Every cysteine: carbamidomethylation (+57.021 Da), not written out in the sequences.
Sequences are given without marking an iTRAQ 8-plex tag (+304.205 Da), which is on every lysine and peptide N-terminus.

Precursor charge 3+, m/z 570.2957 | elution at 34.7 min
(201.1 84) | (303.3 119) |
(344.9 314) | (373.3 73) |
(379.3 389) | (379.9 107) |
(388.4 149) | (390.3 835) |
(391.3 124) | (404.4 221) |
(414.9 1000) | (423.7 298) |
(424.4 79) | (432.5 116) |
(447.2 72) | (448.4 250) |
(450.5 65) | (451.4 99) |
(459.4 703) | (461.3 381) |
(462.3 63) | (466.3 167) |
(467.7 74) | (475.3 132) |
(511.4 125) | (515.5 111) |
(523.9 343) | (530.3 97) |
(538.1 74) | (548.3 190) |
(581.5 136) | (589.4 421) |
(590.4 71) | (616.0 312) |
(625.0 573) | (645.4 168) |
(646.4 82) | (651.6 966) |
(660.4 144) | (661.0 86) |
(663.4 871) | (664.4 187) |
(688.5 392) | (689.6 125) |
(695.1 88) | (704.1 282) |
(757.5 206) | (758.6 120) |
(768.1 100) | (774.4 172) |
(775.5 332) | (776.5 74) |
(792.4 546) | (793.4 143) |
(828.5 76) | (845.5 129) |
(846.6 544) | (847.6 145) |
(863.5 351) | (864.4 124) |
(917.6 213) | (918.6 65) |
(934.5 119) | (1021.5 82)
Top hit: VANVSAAEDSASQR, 99%
Formula: C62[13C]7H117N22[15N]O27 | Calculated monoisotopic mass: 1707.8694 Da | Precursor error: -2.4 ppm | Matched intensity: 77% | Bond coverage: 13 of 13 | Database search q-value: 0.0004 | Protein match: Probable ATP-dependent RNA helicase DDX56 (Ddx56, A0A0G2K0E0) | Location: 115-128
Explained peaks:
m/z 303.3: y(2)+
m/z 390.3: y(3)+
m/z 461.3: y(4)+
m/z 548.3: y(5)+
m/z 663.4: y(6)+
m/z 792.4: y(7)+
m/z 863.5: y(8)+
m/z 432.5: y(8)++
m/z 934.5: y(9)+
m/z 467.7: y(9)++
m/z 1021.5: y(10)+
m/z 511.4: y(10)++
m/z 404.4: b(1)+
m/z 475.3: b(2)+
m/z 589.4: b(3)+
m/z 688.5: b(4)+
m/z 775.5: b(5)+
m/z 846.6: b(6)+
m/z 917.6: b(7)+
m/z 459.4: b(7)++
m/z 523.9: b(8)++
m/z 581.5: b(9)++
m/z 625.0: b(10)++
m/z 660.4: b(11)++
m/z 704.1: b(12)++
m/z 768.1: b(13)++
m/z 373.3: y(3)-NH3+
m/z 530.3: y(5)-H2O+
m/z 774.4: y(7)-H2O+
m/z 757.5: b(5)-H2O+
m/z 828.5: b(6)-H2O+
m/z 450.5: b(7)-H2O++
m/z 616.0: b(10)-H2O++
m/z 651.6: b(11)-H2O++
m/z 695.1: b(12)-H2O++
m/z 447.2: a(2)+
m/z 391.3: y(3)+ isotope
m/z 462.3: y(4)+ isotope
m/z 590.4: b(3)+ isotope
m/z 664.4: y(6)+ isotope
m/z 689.6: b(4)+ isotope
m/z 758.6: b(5)-H2O+ isotope
m/z 776.5: b(5)+ isotope
m/z 793.4: y(7)+ isotope
m/z 847.6: b(6)+ isotope
m/z 864.4: y(8)+ isotope
m/z 918.6: b(7)+ isotope

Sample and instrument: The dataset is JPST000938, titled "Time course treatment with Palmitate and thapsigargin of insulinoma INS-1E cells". organism=Rattus rattus. The peptides result from digestion with trypsin. The spectra come from LTQ Orbitrap Velos, and fragmentation was by CID. The fragment scans are low resolution (about ±0.5 m/z).